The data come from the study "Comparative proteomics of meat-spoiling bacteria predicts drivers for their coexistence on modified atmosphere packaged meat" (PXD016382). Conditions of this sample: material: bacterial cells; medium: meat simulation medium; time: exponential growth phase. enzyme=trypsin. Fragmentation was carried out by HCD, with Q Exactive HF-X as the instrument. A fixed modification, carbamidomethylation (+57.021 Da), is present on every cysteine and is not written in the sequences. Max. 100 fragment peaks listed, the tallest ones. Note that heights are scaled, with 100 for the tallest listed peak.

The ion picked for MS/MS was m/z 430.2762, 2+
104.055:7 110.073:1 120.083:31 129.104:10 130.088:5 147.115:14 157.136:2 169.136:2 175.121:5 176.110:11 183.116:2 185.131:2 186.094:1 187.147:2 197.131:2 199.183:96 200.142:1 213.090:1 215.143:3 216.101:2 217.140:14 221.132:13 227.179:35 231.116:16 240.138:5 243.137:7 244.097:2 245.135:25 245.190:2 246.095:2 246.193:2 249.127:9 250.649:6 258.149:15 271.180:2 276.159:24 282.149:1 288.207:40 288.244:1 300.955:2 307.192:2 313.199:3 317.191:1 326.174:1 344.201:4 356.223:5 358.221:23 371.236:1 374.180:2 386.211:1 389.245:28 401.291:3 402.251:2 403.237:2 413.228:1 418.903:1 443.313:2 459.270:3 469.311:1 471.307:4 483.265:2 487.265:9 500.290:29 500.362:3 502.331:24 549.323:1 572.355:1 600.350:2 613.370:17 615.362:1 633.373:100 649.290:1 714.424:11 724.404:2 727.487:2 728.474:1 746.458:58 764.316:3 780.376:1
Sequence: ILMLLEK (99%)
Modifications: none
Elemental formula: C40H74N8O10S
Theoretical neutral mass: 858.5249 Da
Mass error: +15.1 ppm
Explained intensity: 65%
Cleavages seen: 6 of 6
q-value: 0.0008
Marked peaks: 104.055 is M immonium, 129.104 is y1-H2O, 130.088 is y1-NH3, 147.115 is y1, 199.183 is a2, 215.143 is internal LE-CO, 217.140 is internal LM-CO, 227.179 is b2, 243.137 is internal LE, 245.135 is internal LM, 258.149 is y2-H2O, 276.159 is y2, 317.191 is y5²⁺, 356.223 is internal LLE, 358.221 is b3, 371.236 is y3-H2O, 389.245 is y3, 443.313 is a4, 471.307 is b4, 487.265 is internal MLLE, 502.331 is y4, 615.362 is y5-H2O, 633.373 is y5, 746.458 is y6